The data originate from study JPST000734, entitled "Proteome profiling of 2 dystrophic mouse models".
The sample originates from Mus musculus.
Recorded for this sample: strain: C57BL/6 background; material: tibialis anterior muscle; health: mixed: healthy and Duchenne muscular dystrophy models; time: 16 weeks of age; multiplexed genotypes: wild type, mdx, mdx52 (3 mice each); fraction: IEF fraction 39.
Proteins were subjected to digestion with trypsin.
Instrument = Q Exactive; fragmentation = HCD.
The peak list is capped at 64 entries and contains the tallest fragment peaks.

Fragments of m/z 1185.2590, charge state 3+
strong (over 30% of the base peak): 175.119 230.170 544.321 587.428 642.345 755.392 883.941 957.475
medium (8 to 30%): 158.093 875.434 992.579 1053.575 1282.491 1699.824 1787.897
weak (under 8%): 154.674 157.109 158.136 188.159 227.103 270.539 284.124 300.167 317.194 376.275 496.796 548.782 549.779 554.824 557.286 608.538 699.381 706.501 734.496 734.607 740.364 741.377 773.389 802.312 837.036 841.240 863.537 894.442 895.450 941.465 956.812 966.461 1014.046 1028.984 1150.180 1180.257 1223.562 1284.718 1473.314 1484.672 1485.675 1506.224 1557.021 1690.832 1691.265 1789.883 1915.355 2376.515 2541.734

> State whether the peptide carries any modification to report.
Yes, the peptide carries a TMT 6/10/11-plex tag on the N-terminus and a TMT 6/10/11-plex tag on K1.

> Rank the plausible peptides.
[TMT6plex]-K[TMT6plex]FEEGSFTNSSDQEPEGLRPSGGDVQAAR
How sure: confident

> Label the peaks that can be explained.
y1-H2O (157.109) | y1-NH3 (158.093) | y1 (175.119) | int EP (227.103) | intact tag (230.170) | int PEG (284.124) | y3-NH3 (300.167) | y3 (317.194) | b4++ (496.796) | y5 (544.321) | y11-NH3++ (548.782) | y11++ (557.286) | b1 (587.428) | a2 (706.501) | b2 (734.496) | y15++ (755.392) | y8 (773.389) | b3 (863.537) | y17-NH3++ (875.434) | y17++ (883.941) | b12++ (894.442) | y18++ (941.465) | y10 (957.475) | b4 (992.579) | b12 (1787.897)

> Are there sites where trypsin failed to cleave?
Total missed: 1 (after K1).

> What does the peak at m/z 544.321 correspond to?
m/z: 544.321 | Ion: y5 | Description: the last 5 residues (VQAAR), charge 1+

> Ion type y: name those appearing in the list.
y1, y3, y5, y8, y10, y11, y15, y17 and y18.